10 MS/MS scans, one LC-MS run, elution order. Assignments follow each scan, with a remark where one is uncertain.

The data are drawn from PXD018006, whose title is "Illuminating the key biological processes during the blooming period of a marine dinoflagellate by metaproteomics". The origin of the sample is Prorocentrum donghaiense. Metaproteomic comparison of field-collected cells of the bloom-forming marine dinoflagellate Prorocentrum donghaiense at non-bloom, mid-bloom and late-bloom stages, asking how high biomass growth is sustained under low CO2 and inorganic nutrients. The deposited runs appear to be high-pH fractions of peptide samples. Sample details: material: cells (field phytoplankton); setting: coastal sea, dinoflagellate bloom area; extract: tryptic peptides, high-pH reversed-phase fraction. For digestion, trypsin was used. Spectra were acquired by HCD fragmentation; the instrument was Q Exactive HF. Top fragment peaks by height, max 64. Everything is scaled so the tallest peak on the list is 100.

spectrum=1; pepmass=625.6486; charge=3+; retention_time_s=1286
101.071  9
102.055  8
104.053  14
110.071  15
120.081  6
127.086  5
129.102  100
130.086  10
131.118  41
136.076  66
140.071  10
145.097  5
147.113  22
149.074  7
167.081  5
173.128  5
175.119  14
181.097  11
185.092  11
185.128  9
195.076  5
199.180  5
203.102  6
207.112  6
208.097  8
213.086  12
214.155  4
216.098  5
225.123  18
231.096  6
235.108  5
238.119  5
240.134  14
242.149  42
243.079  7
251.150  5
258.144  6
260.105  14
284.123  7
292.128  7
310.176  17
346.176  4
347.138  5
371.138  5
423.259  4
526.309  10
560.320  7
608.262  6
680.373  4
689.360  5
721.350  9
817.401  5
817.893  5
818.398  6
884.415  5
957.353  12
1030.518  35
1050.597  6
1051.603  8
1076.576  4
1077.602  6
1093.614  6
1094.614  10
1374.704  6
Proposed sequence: LQMQSEKP(+15.99)VEEHLYK
Reliability: 0.70
Matched peaks:
mz,ion
101.071,immonium Q
102.055,immonium E
104.053,immonium M
110.071,immonium H
129.102,y1-H2O
130.086,y1-NH3
136.076,immonium Y
147.113,y1
214.155,a2
225.123,b2-NH3
242.149,b2
310.176,y2
347.138,int. MQS
423.259,y3
560.320,y4
608.262,int. P(+15.99)VEEH
689.360,y5
721.350,int. P(+15.99)VEEHL
817.401,y13++
818.398,y6
1030.518,y8

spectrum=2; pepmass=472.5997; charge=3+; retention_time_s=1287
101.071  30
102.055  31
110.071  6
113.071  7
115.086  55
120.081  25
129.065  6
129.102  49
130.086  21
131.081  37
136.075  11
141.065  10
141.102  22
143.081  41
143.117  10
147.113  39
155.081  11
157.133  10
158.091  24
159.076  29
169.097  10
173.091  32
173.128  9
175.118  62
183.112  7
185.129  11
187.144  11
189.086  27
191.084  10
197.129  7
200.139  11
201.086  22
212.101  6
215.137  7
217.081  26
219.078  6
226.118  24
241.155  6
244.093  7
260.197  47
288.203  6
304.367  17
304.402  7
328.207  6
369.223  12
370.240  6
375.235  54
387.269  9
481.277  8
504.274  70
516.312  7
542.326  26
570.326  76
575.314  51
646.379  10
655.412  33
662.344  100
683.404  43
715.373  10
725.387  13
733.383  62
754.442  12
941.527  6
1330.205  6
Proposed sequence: no peptide assigned

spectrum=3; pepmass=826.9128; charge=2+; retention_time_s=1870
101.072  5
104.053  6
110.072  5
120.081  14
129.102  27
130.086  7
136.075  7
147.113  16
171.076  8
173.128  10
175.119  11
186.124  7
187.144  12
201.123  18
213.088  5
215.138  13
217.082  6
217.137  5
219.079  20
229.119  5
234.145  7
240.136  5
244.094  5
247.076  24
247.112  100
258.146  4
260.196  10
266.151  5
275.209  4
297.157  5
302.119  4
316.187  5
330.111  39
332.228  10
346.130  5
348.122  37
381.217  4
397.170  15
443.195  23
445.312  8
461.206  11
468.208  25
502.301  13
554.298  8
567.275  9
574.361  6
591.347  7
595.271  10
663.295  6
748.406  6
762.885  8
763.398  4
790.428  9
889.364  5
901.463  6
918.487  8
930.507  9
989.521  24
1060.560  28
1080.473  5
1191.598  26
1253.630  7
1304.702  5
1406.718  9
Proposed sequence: DMTLMAAQTDELGKK picked at isotope +1
Reliability: 0.90
Matched peaks:
mz,ion
101.072,immonium Q
104.053,immonium M
129.102,y1-H2O
130.086,y1-NH3
147.113,y1
186.124,int. GK
187.144,int. TL-CO
215.138,int. TL
217.082,int. TD
219.079,a2
247.076,b2
275.209,y2
330.111,b3-H2O
332.228,y3
348.122,b3
443.195,b4-H2O
445.312,y4
461.206,b4
574.361,y5
790.428,y7
901.463,y8-NH3
918.487,y8
989.521,y9
1060.560,y10
1191.598,y11
1304.702,y12

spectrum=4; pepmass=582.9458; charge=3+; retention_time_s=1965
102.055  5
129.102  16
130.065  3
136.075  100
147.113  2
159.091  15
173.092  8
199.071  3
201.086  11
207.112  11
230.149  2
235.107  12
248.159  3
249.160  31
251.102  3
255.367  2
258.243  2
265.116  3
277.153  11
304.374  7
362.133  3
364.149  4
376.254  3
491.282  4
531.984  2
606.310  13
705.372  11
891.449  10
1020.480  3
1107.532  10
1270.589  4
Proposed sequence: unassigned

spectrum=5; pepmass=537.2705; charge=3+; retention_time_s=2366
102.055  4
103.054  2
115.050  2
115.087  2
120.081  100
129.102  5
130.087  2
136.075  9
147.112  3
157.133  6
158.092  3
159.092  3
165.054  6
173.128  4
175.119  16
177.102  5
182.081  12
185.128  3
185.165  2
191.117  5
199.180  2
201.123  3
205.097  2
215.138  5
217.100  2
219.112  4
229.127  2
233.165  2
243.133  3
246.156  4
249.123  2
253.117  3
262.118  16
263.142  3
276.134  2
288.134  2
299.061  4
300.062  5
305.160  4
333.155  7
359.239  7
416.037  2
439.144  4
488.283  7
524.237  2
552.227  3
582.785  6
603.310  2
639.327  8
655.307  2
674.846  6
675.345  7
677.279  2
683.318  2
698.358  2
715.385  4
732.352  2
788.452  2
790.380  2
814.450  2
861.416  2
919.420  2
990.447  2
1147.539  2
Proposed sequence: unknown

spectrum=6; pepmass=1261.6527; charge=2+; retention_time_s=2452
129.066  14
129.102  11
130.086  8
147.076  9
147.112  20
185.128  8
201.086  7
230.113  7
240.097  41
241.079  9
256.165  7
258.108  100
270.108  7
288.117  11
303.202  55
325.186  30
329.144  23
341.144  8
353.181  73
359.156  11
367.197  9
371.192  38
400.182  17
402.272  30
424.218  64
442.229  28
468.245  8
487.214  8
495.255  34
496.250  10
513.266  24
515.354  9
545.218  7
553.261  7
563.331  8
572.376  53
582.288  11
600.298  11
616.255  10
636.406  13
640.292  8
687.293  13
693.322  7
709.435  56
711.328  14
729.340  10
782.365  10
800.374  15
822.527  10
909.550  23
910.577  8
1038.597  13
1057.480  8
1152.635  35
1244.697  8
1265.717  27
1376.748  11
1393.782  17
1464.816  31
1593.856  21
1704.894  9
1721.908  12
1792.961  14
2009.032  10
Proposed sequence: EQIAASEAQEAQLNESIHGLVGVK picked at isotope +1
Reliability: 0.99
Matched peaks:
mz,ion
129.102,y1-H2O
130.086,y1-NH3
147.112,y1
185.128,int. IA
201.086,int. EA
230.113,a2
240.097,b2-H2O
241.079,b2-NH3
256.165,int. IAA
258.108,b2
270.108,int. ASE-H2O
288.117,int. ASE
303.202,y3
329.144,int. EAQ
353.181,b3-H2O
359.156,int. AASE
371.192,b3
400.182,int. AQEA
402.272,y4
424.218,b4-H2O
442.229,b4
495.255,b5-H2O
513.266,b5
515.354,y5
572.376,y6
582.288,b6-H2O
600.298,b6
709.435,y7
711.328,b7-H2O
729.340,b7
782.365,b8-H2O
800.374,b8
909.550,y9
1038.597,y10
1057.480,b10
1152.635,y11
1265.717,y12
1376.748,y13-NH3
1393.782,y13
1464.816,y14
1593.856,y15
1704.894,y16-NH3
1721.908,y16
1792.961,y17
2009.032,y19

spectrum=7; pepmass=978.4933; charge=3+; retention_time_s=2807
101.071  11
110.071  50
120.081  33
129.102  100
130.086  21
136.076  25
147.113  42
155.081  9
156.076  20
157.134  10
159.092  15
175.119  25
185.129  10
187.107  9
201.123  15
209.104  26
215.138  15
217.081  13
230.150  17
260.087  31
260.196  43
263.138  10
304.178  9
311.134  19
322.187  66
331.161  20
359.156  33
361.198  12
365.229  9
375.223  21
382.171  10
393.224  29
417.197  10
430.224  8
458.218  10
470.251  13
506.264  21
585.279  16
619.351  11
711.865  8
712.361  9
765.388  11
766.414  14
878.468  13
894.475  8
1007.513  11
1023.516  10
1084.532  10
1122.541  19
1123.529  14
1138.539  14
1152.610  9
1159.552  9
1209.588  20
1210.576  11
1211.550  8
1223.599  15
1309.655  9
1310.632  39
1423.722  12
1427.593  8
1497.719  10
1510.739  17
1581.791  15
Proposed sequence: LAHAKEDIEDTKASLTADEQFLMDLK picked at isotope +1
Reliability: 0.99
Matched peaks:
mz,ion
101.071,immonium Q
110.071,immonium H
120.081,immonium F
129.102,y1-H2O
130.086,y1-NH3
147.113,y1
157.134,a2
185.129,b2
201.123,int. SL
209.104,int. AH
215.138,int. LT
217.081,int. DT
230.150,int. TK
260.196,y2
304.178,b3-H2O
322.187,b3
365.229,a4
375.223,y3
393.224,b4
506.264,y4
619.351,y5
711.865,b13++
712.361,y12++
765.388,b7
766.414,y6
878.468,b8
894.475,y7
1007.513,b9
1023.516,y8
1084.532,y19++
1122.541,b10
1138.539,y9
1209.588,y10
1223.599,b11
1310.632,y11
1423.722,y12
1510.739,y13
1581.791,y14

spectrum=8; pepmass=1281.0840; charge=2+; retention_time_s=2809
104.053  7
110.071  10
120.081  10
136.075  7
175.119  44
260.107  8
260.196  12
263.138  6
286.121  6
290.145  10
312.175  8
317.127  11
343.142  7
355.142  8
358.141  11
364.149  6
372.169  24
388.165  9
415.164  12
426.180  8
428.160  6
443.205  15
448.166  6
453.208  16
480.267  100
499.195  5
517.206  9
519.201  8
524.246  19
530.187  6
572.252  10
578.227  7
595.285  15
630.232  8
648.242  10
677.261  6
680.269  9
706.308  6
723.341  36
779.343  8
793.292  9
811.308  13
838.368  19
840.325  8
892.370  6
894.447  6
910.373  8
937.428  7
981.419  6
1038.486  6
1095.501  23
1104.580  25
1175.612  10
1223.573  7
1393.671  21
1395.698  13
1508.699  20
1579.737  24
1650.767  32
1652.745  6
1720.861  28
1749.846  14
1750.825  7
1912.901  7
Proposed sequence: MGAGMAEYVAADLGQGTVDQAAYDR picked at isotope +1
Reliability: 0.99
Matched peaks:
mz,ion
104.053,immonium M
136.075,immonium Y
175.119,y1
260.107,b3
263.138,int. YV
290.145,y2
317.127,b4
364.149,int. AEY
448.166,b5
453.208,y3
519.201,b6
524.246,y4
595.285,y5
630.232,b7-H2O
648.242,b7
706.308,y6-NH3
723.341,y6
793.292,b8-H2O
811.308,b8
838.368,y7
892.370,b9-H2O
910.373,b9
937.428,y8
981.419,b10
1038.486,y9
1095.501,y10
1223.573,y11
1393.671,y13
1508.699,y14
1579.737,y15
1650.767,y16
1749.846,y17
1912.901,y18

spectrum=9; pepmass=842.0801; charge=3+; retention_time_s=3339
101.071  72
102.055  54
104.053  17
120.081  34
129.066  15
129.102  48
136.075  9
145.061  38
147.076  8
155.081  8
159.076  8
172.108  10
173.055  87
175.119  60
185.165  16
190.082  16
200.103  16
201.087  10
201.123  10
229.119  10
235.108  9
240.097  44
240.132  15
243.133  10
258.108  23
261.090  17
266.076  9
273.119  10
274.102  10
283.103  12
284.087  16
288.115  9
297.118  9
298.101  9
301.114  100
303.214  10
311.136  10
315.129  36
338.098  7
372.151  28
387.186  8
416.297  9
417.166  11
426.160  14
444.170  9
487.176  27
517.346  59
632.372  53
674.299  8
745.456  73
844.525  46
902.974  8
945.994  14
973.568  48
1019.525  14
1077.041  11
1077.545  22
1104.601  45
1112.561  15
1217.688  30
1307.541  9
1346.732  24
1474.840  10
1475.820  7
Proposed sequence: (+43.01)-EQADFSAEEKELMEVIDTLKR
Reliability: 0.90
Matched peaks:
mz,ion
101.071,immonium Q
102.055,immonium E
104.053,immonium M
120.081,immonium F
145.061,a1
159.076,int. SA
172.108,int. QA-CO
173.055,b1
175.119,y1
200.103,int. QA
201.087,int. AE
201.123,int. EV-CO
229.119,int. EV
235.108,int. FS
243.133,int. EL
261.090,int. ME
273.119,a2
283.103,b2-H2O
284.087,b2-NH3
301.114,b2
303.214,y2
315.129,int. QAD
372.151,b3
387.186,int. EEK
416.297,y3
487.176,b4
517.346,y4
632.372,y5
745.456,y6
844.525,y7
945.994,y16++
973.568,y8
1019.525,y17++
1077.041,y18++
1077.545,y18++ M+1
1104.601,y9
1112.561,y19++
1217.688,y10
1307.541,b11
1346.732,y11
1474.840,y12

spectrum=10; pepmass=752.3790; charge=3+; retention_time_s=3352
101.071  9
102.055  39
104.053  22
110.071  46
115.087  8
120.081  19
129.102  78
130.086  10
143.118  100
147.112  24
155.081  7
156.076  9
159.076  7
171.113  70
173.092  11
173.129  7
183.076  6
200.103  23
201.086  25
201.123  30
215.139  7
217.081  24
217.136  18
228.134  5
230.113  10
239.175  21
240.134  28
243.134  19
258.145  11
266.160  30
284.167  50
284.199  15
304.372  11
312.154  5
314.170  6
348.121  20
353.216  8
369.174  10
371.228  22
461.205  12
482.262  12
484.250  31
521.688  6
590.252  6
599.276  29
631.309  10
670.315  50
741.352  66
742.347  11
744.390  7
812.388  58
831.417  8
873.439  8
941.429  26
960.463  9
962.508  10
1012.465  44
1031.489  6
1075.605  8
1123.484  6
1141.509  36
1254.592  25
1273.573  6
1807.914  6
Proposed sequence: unknown